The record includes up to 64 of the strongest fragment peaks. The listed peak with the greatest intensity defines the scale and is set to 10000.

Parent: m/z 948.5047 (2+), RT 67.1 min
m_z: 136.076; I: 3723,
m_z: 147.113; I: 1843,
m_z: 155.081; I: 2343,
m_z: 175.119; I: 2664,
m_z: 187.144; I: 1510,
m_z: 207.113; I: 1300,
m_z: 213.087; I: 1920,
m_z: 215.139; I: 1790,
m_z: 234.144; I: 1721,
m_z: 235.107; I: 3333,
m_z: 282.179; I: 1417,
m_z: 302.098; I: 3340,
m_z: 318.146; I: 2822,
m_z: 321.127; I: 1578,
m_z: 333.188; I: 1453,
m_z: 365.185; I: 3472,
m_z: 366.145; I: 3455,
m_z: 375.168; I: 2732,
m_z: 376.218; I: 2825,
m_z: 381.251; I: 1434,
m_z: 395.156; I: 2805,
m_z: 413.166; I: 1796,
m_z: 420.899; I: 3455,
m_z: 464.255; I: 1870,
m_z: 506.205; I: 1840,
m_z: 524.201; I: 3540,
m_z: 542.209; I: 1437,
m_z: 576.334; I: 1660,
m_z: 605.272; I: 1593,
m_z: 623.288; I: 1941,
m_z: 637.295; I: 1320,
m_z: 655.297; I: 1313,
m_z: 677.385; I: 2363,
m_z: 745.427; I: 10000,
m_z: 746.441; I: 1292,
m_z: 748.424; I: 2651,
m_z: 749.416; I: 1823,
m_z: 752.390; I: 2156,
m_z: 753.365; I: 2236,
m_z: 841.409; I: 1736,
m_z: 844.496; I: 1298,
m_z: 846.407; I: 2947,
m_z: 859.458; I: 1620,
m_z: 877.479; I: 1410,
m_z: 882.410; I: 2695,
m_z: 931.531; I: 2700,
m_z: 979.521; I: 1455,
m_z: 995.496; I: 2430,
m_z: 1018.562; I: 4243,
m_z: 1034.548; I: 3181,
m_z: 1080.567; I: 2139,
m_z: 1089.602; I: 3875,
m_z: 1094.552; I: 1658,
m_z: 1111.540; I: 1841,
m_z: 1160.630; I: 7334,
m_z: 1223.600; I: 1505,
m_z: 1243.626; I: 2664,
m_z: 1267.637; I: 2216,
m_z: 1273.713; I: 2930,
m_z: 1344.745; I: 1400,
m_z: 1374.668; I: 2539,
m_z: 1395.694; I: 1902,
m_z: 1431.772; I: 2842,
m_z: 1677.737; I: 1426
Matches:
#1 YAMVSAIAASSVPALVMSK, probability 99%
Mods: none
Theoretical neutral mass: 1894.9896 Da
Protein: 60S ribosomal protein L4-B-like (LOC103520095, A0A3Q0JK01)
Residues: 124-142
Measured neutral mass: 1894.995 Da
Residues whose order the peaks leave open: Y1-A2, P13-L15
Marked peaks:
mz,ion
136.076,immonium Y
147.113,y1
207.113,a2
234.144,y2
235.107,b2
282.179,int. PAL
318.146,int. MVS
365.185,y3
366.145,b3
381.251,int. VPAL
464.255,y4
605.272,b6-H2O
623.288,b6
745.427,y7
844.496,y8
931.531,y9
1018.562,y10
1089.602,y11
1160.630,y12
1273.713,y13
1344.745,y14
1431.772,y15

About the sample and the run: The analysed material came from Diaphorina citri. The study compares protein profiles of blue and non-blue (gray and yellow) color morphs of the Asian citrus psyllid, which differ in flight capacity and in how efficiently they transmit the Huanglongbing-associated bacterium. It also asks how infection with that bacterium changes the abundance of immunity-related proteins in each morph. The proteins were cleaved with trypsin. The spectra were recorded on Q Exactive.